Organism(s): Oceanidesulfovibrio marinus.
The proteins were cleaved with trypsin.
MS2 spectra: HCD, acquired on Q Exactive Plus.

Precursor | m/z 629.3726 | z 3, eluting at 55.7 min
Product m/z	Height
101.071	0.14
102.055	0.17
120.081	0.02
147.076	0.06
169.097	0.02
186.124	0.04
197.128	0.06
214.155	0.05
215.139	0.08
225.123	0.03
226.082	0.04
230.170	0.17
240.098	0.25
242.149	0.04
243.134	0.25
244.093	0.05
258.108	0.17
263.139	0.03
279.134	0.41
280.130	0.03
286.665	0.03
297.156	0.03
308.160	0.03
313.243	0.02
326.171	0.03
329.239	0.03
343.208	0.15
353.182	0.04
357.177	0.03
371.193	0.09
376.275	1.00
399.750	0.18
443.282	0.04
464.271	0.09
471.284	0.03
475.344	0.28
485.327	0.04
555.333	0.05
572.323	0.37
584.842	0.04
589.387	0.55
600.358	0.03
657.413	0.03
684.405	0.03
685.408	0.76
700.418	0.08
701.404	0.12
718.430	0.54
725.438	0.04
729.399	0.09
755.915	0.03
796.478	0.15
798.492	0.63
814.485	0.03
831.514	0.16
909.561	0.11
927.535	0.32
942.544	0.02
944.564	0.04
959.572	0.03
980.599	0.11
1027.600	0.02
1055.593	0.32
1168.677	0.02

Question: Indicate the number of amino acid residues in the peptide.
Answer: It has 12 residues.

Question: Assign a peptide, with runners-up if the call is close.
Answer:
1. (tmt)-VNELLEQIENVK(tmt) (confidence 0.99)

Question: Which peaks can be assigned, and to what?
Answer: 376.275 is y(1); 475.344 is y(2); 589.387 is y(3); 718.430 is y(4); 831.514 is y(5); 959.572 is y(6); 329.239 is b(1); 443.282 is b(2); 572.323 is b(3); 685.408 is b(4); 798.492 is b(5); 927.535 is b(6); 1055.593 is b(7); 1168.677 is b(8); 700.418 is y(4)-H2O; 701.404 is y(4)-NH3; 814.485 is y(5)-NH3; 942.544 is y(6)-NH3; 471.284 is y(6)-H2O 2+; 657.413 is a(4); 1027.600 is a(7); 214.155 is internal QI-CO; 215.139 is internal EL-CO; 225.123 is internal EL-H2O; 226.082 is internal NE-H2O; 240.098 is internal EQ-H2O; 242.149 is internal QI; 243.134 is internal EL; 244.093 is internal NE; 258.108 is internal EQ; 353.182 is internal LEQ-H2O; 357.177 is internal NEL; 371.193 is internal LEQ; 101.071 is imm. Q; 102.055 is imm. E; 230.170 is tag ion

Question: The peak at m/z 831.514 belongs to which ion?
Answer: m/z 831.514 corresponds to y(5), i.e. the last 5 residues (IENVK), charge 1+.

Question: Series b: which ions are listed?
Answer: b1, b2, b3, b4, b5, b6, b7 and b8.

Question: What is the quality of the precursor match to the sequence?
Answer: m/z (calc) = 629.3715; error = +1.8 ppm.

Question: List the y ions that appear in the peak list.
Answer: y1, y2, y3, y4, y5 and y6.